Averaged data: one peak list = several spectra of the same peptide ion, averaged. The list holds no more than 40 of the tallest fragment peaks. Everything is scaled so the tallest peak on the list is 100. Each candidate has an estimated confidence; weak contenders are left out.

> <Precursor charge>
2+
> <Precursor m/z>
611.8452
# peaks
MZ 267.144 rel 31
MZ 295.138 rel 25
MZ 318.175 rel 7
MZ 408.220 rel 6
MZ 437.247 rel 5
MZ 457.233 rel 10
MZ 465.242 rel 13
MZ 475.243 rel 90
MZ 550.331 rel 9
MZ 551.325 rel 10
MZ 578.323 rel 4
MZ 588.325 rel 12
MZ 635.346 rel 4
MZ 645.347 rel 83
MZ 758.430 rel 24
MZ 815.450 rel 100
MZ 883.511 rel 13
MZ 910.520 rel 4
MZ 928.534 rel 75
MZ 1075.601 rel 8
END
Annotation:
* 475.243 = y_5+
* 588.325 = y_6+ +L
* 645.347 = y_7+ +G
* 758.430 = y_8+ +I
* 815.450 = y_9+ +G
* 928.534 = y_10+ +L
* 1075.601 = y_11+ +F
* 295.138 = b_2+ +FF
* 408.220 = b_3+ +L
* 465.242 = b_4+ +G
* 578.323 = b_5+ +I
* 635.346 = b_6+ +G
* 457.233 = y_5-H2O+
* 910.520 = y_10-H2O+
* 267.144 = a_2+
* 437.247 = a_4+
* 550.331 = a_5+
* 318.175 = internal-FLG
Peptide: FFLGIGLPGSSK
Confidence: 99%
Lower-ranked matches: none
Formula: C59H91N13O15; Calculated mass: 1221.6758 Da; Backbone bonds with an ion: 7 of 11; Residues whose order the peaks leave open: P8-K12

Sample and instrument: Sample from Zea mays. Fragmented using CID.